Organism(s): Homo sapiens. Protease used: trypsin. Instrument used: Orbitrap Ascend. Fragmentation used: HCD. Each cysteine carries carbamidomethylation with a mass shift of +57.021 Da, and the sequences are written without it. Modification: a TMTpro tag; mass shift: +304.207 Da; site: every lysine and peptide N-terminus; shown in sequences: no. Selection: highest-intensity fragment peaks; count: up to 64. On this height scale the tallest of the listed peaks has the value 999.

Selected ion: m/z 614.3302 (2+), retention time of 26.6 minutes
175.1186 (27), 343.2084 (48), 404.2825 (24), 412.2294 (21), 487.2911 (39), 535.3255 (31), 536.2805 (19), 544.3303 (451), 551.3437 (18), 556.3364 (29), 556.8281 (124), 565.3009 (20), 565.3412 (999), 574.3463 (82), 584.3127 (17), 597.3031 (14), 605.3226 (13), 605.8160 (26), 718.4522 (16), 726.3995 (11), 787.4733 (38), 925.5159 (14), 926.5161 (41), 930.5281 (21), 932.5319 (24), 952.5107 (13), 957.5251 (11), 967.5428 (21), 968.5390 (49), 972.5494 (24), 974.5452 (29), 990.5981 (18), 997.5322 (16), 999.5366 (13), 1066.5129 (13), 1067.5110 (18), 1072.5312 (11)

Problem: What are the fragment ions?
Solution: 175.1186 y1 | 343.2084 y3 | 404.2825 b1 | 412.2294 y4-H3PO4 | 565.3412 precursor-H3PO4 2+ | 605.3226 precursor-H2O 2+ | 605.8160 precursor-NH3 2+ | 718.4522 b4 | 726.3995 y7-H3PO4 | 787.4733 b5-H3PO4

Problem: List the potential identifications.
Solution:
1) VASRS[+79.9663]PAR, 98%

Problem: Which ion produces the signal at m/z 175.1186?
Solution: mz=175.1186; ion=y1; description=the last residue (R), charge 1+